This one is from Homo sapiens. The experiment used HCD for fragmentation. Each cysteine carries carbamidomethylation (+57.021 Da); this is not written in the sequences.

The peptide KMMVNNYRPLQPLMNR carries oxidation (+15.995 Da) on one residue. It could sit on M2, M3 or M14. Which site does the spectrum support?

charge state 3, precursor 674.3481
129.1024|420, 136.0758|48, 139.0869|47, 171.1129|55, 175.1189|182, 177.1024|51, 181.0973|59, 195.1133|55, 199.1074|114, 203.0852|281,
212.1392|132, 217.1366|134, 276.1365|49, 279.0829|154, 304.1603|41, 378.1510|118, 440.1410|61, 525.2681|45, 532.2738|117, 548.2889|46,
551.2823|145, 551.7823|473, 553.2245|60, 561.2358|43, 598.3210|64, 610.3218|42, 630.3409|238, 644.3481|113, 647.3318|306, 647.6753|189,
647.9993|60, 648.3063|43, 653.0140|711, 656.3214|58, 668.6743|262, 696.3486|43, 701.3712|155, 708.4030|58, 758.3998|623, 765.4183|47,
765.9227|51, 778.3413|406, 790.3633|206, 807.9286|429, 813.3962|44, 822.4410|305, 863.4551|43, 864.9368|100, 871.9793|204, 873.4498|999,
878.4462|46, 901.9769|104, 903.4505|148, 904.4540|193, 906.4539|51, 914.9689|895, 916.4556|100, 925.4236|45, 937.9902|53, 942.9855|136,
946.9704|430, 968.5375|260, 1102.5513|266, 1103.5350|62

The assignment to M2 agrees with b2 at 276.1365 and y14^2+ at 873.4498, while the assignment to M3 does not. M2 accounts for y6 at 758.3998, y13^2+ at 807.9286 and y14^2+ at 873.4498, which M14 cannot do. Answer: M2 (KM[Oxidation]MVNNYRPLQPLMNR).

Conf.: very strong
Peaks accounted for:
ion	m/z
y14^2+	873.4498
b15-H2O^2+	914.9689
prec-CH4SO^3+	653.0140
y6	758.3998
y15^2+	946.9704
y13^2+	807.9286
prec-NH3^3+	668.6743
y8	968.5375
y5	630.3409
y1	175.1189
y11^2+	701.3712
int(M[Oxidation]M)	279.0829
b2-CH4SO	212.1392
int(M[Oxidation]MV)	378.1510
y10^2+	644.3481
y14-NH3^2+	864.9368
b2	276.1365
Imm-Y	136.0758
b11^2+	696.3486